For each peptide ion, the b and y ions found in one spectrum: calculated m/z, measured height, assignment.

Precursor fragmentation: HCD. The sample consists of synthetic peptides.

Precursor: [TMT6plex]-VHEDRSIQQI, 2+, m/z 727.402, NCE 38
[
260.16 | 120 y2+
329.24 | 999 b1+
433.74 | 210 b5++
466.30 | 330 b2+
477.25 | 310 b6++
533.80 | 120 b7++
563.29 | 150 y9++
595.34 | 270 b3+
597.83 | 559 b8++
661.85 | 589 b9++
710.37 | 470 b4+
744.44 | 889 y6+
859.46 | 400 y7+
988.51 | 370 y8+
1125.56 | 929 y9+
]

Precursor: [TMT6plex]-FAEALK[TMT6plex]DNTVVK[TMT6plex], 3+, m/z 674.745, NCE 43
[
376.28 | 999 y1+
377.24 | 579 b1+
448.28 | 340 b2+
475.34 | 549 y2+
559.85 | 60 b6++
574.41 | 160 y3+
577.32 | 579 b3+
617.37 | 310 b7++
631.40 | 60 y7++
648.36 | 430 b4+
674.39 | 180 b8++
687.94 | 40 y8++
723.46 | 60 y9++
724.91 | 160 b9++
761.44 | 220 b5+
774.45 | 80 b10++
787.98 | 40 y10++
789.50 | 200 y5+
823.50 | 70 y11++
823.98 | 70 b11++
904.53 | 110 y6+
1261.79 | 10 y7+
1347.77 | 20 b8+
]

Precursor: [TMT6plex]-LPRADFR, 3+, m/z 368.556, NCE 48
[
175.12 | 759 y1+
298.71 | 170 b3++
322.19 | 999 y2+
332.68 | 10 y5++
334.23 | 10 b4++
343.25 | 819 b1+
381.21 | 40 y6++
391.74 | 70 b5++
437.21 | 80 y3+
465.27 | 50 b6++
508.25 | 120 y4+
]

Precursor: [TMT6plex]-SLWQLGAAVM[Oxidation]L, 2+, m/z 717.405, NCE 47
[
132.10 | 30 y1+
279.14 | 230 y2+
317.20 | 440 b1+
430.29 | 789 b2+
616.37 | 639 b3+
744.42 | 999 b4+
857.51 | 110 b5+
914.53 | 340 b6+
985.57 | 150 b7+
1056.60 | 50 b8+
]